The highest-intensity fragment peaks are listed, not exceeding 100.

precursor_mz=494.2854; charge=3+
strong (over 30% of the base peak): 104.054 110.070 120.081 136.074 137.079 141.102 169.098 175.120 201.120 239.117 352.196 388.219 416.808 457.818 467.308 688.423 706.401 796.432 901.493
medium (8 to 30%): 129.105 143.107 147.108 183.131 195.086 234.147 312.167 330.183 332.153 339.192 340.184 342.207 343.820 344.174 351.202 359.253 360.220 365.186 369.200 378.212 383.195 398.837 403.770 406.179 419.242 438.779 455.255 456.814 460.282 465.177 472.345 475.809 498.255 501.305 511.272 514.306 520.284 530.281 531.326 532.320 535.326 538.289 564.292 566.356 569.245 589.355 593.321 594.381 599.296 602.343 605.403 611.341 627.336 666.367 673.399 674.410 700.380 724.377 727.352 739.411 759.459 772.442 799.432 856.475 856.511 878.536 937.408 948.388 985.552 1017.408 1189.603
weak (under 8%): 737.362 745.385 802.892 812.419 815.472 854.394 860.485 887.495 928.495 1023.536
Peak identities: 137.08 y3-H2O^2+, 234.15 y2, 388.22 y4, 455.26 b9^2+, 501.31 y5, 594.38 b6, 796.43 b8, 887.50 y9
Suggested sequence: ARGPIVSDLAIPGSK
Confidence in the match: 90%
Calculated monoisotopic mass: 1479.8409 Da | Mass error: -4.4 ppm | Intensity explained: 10% | Protein: 3-phosphoshikimate 1-carboxyvinyltransferase (aroA, Q9Z470) | Observed mass: 1479.834 Da | Residues whose order the peaks leave open: A1-V6, S7-D8, P12-G13, S14-K15

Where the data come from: Taxonomy: Corynebacterium glutamicum ATCC 13032. The proteins underwent trypsin digestion. Instrument for these spectra: TripleTOF 6600.